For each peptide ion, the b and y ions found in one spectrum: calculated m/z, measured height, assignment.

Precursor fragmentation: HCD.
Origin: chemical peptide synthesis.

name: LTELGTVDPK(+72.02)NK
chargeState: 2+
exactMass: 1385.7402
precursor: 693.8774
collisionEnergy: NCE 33
ms2:
  147.113: 0.054  # y1
  215.139: 0.229  # b2
  261.156: 0.098  # y2
  344.182: 0.197  # b3
  457.266: 0.015  # b4
  461.272: 0.048  # y3
  465.748: 0.005  # y8++
  514.287: 0.031  # b5
  558.325: 1.000  # y4
  637.335: 0.006  # y11++
  673.352: 0.205  # y5
  772.420: 0.114  # y6
  829.430: 0.007  # b8
  873.468: 0.139  # y7
  930.489: 0.560  # y8
  1043.573: 0.198  # y9
  1172.616: 0.096  # y10
  1273.663: 0.032  # y11

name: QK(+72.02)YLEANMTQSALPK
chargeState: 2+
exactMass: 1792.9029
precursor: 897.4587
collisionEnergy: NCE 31
ms2:
  147.113: 0.198  # y1
  244.166: 1.000  # y2
  329.182: 0.409  # b2
  357.250: 0.120  # y3
  428.287: 0.084  # y4
  438.236: 0.015  # y8++
  492.245: 0.192  # b3
  515.319: 0.162  # y5
  576.274: 0.063  # b9++
  605.329: 0.024  # b4
  640.303: 0.008  # b10++
  643.377: 0.017  # y6
  719.338: 0.033  # b12++
  734.372: 0.008  # b5
  744.425: 0.111  # y7
  824.406: 0.063  # b14++
  833.429: 0.004  # y14++
  875.466: 0.067  # y8
  989.508: 0.198  # y9
  1050.492: 0.015  # b8
  1060.546: 0.150  # y10
  1189.588: 0.136  # y11
  1302.672: 0.178  # y12
  1366.631: 0.012  # b11
  1437.668: 0.019  # b12
  1465.736: 0.227  # y13

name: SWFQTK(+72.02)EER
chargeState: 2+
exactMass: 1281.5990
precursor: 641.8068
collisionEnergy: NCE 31
ms2:
  175.119: 0.215  # y1
  274.119: 0.943  # b2
  304.162: 0.216  # y2
  367.688: 0.019  # y5++
  421.187: 0.064  # b3
  431.717: 0.030  # y6++
  433.204: 0.094  # y3
  505.251: 0.051  # y7++
  549.246: 0.003  # b4
  633.320: 0.151  # y4
  650.293: 0.030  # b5
  734.368: 0.571  # y5
  850.409: 0.013  # b6
  862.427: 0.479  # y6
  1009.495: 1.000  # y7

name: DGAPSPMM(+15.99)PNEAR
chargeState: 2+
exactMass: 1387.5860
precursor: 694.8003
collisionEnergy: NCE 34
ms2:
  173.056: 0.415  # b2
  175.119: 0.289  # y1
  244.093: 0.163  # b3
  246.156: 0.156  # y2
  341.146: 0.044  # b4
  367.169: 0.030  # y6++
  375.199: 0.015  # y3
  428.178: 0.024  # b5
  432.689: 0.042  # y7++
  481.215: 1.000  # y8++
  489.242: 0.017  # y4
  524.731: 0.148  # y9++
  525.230: 0.052  # b6
  573.258: 0.302  # y10++
  586.294: 0.800  # y5
  608.776: 0.029  # y11++
  656.271: 0.017  # b7
  733.330: 0.271  # y6
  864.370: 0.155  # y7
  961.423: 0.562  # y8
  1048.455: 0.179  # y9
  1145.508: 0.249  # y10

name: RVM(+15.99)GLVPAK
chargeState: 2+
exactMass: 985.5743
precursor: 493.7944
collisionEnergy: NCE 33
ms2:
  147.113: 0.435  # y1
  218.150: 0.175  # y2
  230.620: 0.010  # b4++
  287.163: 0.042  # b5++
  315.203: 0.810  # y3
  336.697: 0.020  # b6++
  385.223: 0.013  # b7++
  403.212: 0.011  # b3
  414.271: 0.025  # y4
  460.234: 0.062  # b4
  573.318: 0.221  # b5
  672.386: 1.000  # b6
  840.476: 0.164  # b8

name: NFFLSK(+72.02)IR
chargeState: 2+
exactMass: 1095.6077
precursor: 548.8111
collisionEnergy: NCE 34
ms2:
  175.119: 0.164  # y1
  262.119: 0.186  # b2
  288.203: 0.080  # y2
  409.187: 0.192  # b3
  488.319: 0.089  # y3
  522.271: 0.010  # b4
  575.351: 0.482  # y4
  688.435: 0.640  # y5
  835.504: 1.000  # y6
  982.572: 0.035  # y7

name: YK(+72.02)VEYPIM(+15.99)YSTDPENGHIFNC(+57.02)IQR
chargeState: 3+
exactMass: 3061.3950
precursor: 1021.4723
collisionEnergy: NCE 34
ms2:
  175.119: 0.631  # y1
  303.178: 0.076  # y2
  364.187: 1.000  # b2
  416.262: 0.058  # y3
  463.255: 0.317  # b3
  572.788: 0.045  # y9++
  592.298: 0.202  # b4
  1144.568: 0.114  # y9

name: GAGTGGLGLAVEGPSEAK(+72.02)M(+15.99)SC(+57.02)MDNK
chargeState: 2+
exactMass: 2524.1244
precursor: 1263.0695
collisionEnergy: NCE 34
ms2:
  186.087: 0.374  # b3
  261.156: 1.000  # y2
  507.223: 0.816  # y4
  755.405: 0.871  # b10